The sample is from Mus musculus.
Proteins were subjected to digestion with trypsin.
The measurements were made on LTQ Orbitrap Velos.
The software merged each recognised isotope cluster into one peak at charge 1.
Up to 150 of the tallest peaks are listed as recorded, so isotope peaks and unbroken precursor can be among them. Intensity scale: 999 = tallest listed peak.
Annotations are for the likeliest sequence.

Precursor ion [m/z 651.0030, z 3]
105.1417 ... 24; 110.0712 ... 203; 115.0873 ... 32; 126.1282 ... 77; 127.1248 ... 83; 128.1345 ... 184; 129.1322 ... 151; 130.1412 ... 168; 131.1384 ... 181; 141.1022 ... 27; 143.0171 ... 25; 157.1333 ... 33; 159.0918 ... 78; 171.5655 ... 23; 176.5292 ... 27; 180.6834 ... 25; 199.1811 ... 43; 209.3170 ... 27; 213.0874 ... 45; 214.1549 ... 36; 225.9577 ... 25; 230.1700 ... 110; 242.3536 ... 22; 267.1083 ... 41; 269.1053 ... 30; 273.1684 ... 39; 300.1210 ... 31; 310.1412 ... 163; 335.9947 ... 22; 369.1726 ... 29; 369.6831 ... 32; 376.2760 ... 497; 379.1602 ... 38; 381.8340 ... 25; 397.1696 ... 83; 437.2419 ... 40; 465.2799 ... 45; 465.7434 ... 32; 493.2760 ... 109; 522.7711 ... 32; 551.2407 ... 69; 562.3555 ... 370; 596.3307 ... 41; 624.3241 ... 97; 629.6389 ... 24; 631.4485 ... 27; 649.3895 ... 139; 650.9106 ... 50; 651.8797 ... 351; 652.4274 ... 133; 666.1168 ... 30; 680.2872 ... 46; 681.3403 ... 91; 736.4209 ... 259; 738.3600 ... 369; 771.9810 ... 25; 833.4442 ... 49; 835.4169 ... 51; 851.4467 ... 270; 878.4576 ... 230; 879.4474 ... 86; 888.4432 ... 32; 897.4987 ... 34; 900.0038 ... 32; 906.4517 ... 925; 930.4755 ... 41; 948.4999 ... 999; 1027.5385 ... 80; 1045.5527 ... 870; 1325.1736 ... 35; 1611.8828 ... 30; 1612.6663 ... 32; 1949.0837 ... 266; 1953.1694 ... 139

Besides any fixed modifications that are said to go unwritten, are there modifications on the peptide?
Yes, the peptide carries a TMT 6/10/11-plex tag on K16.

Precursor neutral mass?
1949.987 Da, from (m/z − 1.00728) × 3.

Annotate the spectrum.
948.4999 is y6; 906.4517 is b9; 1045.5527 is y7; 376.2760 is y1; 562.3555 is y2; 738.3600 is b7; 851.4467 is y5; 736.4209 is y4; 878.4576 is a9; 110.0712 is imm H; 128.1345 is tag reporter; 131.1384 is tag reporter; 130.1412 is tag reporter; 310.1412 is internal PPD; 129.1322 is tag reporter; 649.3895 is y3; 230.1700 is whole tag; 493.2760 is b4; 624.3241 is b5; 681.3403 is b6; 397.1696 is internal PPDS; 127.1248 is tag reporter; 1027.5385 is y7-18; 159.0918 is imm W; 126.1282 is tag reporter; 835.4169 is b8; 833.4442 is y5-18; 213.0874 is internal PD; 465.2799 is a4; 199.1811 is a2; 267.1083 is internal EH; 273.1684 is y2-17(2+); 888.4432 is b9-18; 465.7434 is y6-18(2+); 369.6831 is b7(2+); 300.1210 is internal PDS; 269.1053 is internal HM

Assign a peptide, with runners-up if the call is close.
LLEHMGGPAPPDSSWK[+229.1629]
Confidence in the match: 99%